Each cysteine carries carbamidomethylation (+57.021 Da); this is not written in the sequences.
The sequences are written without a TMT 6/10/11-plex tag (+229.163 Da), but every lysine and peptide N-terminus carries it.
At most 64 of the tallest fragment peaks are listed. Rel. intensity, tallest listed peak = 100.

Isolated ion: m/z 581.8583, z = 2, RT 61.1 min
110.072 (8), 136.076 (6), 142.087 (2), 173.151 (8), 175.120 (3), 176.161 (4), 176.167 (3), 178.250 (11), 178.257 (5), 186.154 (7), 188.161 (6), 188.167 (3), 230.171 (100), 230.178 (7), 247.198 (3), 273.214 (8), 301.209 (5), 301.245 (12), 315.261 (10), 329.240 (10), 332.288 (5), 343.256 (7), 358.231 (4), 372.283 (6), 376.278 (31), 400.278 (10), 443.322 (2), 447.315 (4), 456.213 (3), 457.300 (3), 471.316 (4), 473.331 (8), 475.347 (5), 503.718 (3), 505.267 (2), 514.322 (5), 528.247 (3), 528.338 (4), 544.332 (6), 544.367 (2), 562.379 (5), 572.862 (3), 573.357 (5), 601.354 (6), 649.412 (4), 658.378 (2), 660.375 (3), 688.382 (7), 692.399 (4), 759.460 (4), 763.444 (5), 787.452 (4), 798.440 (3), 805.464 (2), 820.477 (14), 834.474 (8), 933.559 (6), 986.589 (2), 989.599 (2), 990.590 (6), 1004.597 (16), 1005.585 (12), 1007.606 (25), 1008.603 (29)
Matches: {"VAAGCVK": 0.99}
Theoretical neutral mass: 1161.6946 Da | Mass error: +6.4 ppm | Matched intensity: 39% | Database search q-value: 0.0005 | Observed mass: 1161.702 Da
Annotated peaks:
376.278,y1+
475.347,y2+
692.399,y4+
763.444,y5+
834.474,y6+
329.240,b1+
400.278,b2+
471.316,b3+
528.338,b4+
301.245,a1+
372.283,a2+
443.322,a3+
230.171,intact tag

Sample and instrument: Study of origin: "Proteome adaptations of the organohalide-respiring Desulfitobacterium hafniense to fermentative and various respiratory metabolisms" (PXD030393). The sample was prepared from Desulfitobacterium hafniense DCB-2. Sample conditions: strain: DCB-2; material: cells; extract: OFF-Gel peptide fraction; fraction: 12. Proteins were cut into peptides with trypsin. Fragmentation was carried out by HCD, with Orbitrap Fusion Lumos as the instrument.